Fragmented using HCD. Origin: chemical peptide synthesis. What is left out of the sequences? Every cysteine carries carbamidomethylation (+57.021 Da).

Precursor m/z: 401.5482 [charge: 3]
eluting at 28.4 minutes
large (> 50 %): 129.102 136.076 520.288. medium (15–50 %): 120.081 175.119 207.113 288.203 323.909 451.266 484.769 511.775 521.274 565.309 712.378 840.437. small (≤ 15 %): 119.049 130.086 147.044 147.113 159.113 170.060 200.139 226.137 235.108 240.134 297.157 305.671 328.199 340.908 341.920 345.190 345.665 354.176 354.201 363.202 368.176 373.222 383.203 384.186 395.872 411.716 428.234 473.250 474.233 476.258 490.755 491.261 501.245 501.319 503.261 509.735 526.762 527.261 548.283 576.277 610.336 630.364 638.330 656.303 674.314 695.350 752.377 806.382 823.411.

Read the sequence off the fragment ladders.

Neutral precursor mass: 1201.623 Da, from m/z 401.5482 at charge 3+.

y series | from C-terminus | start H2O + H+ (19.018):
y1 175.119: +156.101 = R
y2 288.203: +113.084 = L/I
y3 451.266: +163.063 = Y
y4 565.309: +114.043 = N
y5 712.378: +147.069 = F
y6 840.437: +128.059 = Q
Beyond the last y ion, up to the whole peptide (MH+): 362.19 = a gap of unknown composition

b series, N-terminal end first, starting from the mass of a proton (1.007):
b2 235.108: +234.101 = a gap that could be A + Y, or F + S, or H + P
b3 363.202: +128.094 = K
b4 491.261: +128.059 = Q
b5 638.330: +147.069 = F
b6 752.377: +114.047 = N
From: last b ion; to: whole peptide (MH+ - H2O); difference: 432.24 = a gap of unknown composition

Partial sequence: <234.101>KQFNYLR. Each L may be isoleucine.

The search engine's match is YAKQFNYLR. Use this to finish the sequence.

234.101 = YA (calculated 234.100)
Peptide mass: 1201.624 Da (calculated).

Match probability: 0.99
Peak identities: Y immonium at 136.076, y8(2+) at 520.288, y3 at 451.266, y7(2+) at 484.769, y6 at 840.437, y1 at 175.119, F immonium at 120.081, y2 at 288.203, y4 at 565.309, y8-17(2+) at 511.775, a2 at 207.113, y5 at 712.378, int. AK at 200.139, y7-17(2+) at 476.258, b3-18 at 345.190, b2 at 235.108, y6-17 at 823.411, b4 at 491.261, precursor-17(3+) at 395.872, int. AKQ at 328.199, b5 at 638.330, y4-17 at 548.283, b6-17(2+) at 368.176, y5-17 at 695.350, a5 at 610.336, b4-17 at 474.233, b6 at 752.377, b4-18 at 473.250, b3 at 363.202, y3(2+) at 226.137